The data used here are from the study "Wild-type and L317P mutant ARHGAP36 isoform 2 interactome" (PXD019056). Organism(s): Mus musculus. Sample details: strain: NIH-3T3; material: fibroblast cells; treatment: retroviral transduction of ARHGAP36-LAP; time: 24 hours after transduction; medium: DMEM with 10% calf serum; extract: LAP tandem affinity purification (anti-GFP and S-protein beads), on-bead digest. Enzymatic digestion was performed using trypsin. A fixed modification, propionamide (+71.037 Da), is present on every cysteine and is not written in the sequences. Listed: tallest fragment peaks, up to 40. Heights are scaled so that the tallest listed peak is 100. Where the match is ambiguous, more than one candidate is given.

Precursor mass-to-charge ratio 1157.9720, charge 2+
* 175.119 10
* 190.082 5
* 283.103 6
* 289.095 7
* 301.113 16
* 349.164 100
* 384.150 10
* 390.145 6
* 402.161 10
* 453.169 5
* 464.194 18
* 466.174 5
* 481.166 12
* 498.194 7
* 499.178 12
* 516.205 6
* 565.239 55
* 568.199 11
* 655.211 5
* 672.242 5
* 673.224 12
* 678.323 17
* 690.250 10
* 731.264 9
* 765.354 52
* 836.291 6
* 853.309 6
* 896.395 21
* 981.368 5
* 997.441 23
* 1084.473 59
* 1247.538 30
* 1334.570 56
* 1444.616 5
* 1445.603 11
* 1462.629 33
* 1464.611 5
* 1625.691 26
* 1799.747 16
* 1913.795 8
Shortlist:
  N(deam)GQTNCYQSYSTMSITDCR (confidence 0.90)
  NGQ(deam)TNCYQSYSTMSITDCR (confidence 0.05)
Precursor error: -0.3 ppm | Cleavages seen: 16 of 18 | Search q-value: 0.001 | Source protein: Ribonuclease pancreatic (RNASE1, P61823) | Protein positions: 93-111 | Observed mass: 2313.929 Da | Order not shown by the fragments: N1-Q3
Peak annotations, assuming the first:
y1: 175.119
b3-H2O: 283.103
internal NC: 289.095
b3: 301.113
y2: 349.164
b4-H2O: 384.150
internal TNC: 390.145
b4: 402.161
y3: 464.194
internal CYQ: 466.174
b5-H2O: 498.194
b5-NH3: 499.178
b5: 516.205
y4: 565.239
b6-H2O: 672.242
b6-NH3: 673.224
y5: 678.323
b6: 690.250
y6: 765.354
b7-NH3: 836.291
b7: 853.309
y7: 896.395
b8: 981.368
y8: 997.441
y9: 1084.473
y10: 1247.538
y11: 1334.570
y12-H2O: 1444.616
y12-NH3: 1445.603
y12: 1462.629
y13: 1625.691
y14: 1799.747
y15: 1913.795